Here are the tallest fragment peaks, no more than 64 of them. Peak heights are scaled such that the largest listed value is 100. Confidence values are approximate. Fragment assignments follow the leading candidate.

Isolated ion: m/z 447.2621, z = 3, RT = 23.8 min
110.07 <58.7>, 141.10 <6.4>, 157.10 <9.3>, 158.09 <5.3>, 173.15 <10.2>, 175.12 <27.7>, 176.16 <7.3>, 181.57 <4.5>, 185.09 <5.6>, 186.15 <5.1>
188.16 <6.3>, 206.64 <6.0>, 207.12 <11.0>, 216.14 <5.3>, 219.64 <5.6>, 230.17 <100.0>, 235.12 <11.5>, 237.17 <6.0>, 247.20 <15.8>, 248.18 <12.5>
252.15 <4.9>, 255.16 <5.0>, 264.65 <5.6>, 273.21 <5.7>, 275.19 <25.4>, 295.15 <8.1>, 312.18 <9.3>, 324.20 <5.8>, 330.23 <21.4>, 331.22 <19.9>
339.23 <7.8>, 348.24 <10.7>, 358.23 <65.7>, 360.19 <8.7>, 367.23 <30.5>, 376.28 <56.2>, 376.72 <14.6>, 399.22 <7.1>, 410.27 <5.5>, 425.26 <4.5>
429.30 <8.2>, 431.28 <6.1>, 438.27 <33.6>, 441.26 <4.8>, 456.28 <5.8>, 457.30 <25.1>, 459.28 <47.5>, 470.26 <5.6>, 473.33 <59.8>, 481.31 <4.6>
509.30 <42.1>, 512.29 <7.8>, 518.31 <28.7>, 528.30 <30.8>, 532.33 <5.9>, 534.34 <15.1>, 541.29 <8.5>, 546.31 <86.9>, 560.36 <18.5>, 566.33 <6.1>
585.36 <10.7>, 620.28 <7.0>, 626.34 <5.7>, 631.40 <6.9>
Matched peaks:
cleaved tag: 230.17
b3: 546.31
y2: 473.33
Imm-H: 110.07
y1: 376.28
b2: 459.28
b3-H2O: 528.30
a3: 518.31
b1: 331.22
y3: 560.36
a2: 431.28
y2^2+: 237.17
b4-NH3: 626.34
Peptide call: [TMT6plex]-TQSPHSPK[TMT6plex] (99%)
Modifications: a TMT 6/10/11-plex tag on the N-terminus and a TMT 6/10/11-plex tag on K8; Calculated mass: 1338.7661 Da; Precursor error: -1.2 ppm; Bond coverage: 6 of 7; Source protein: Rho GTPase-activating protein 21 (Arhgap21, Q6DFV3); Neutral mass: 1338.764 Da

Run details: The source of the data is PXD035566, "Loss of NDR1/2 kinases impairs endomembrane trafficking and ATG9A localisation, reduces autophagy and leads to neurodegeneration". Biological source: Mus musculus. Sample conditions: strain: C57BL/6J background; material: hippocampus; time: postnatal day 20; extract: total proteome (phospho-enrichment flow-through), high-pH reversed-phase fraction; tmt mix: 5 control and 5 Ndr1/2 double knockout hippocampi; fraction: high-pH fraction 4. Proteins were subjected to digestion with trypsin. MS instrument: Orbitrap Eclipse | fragmentation: HCD.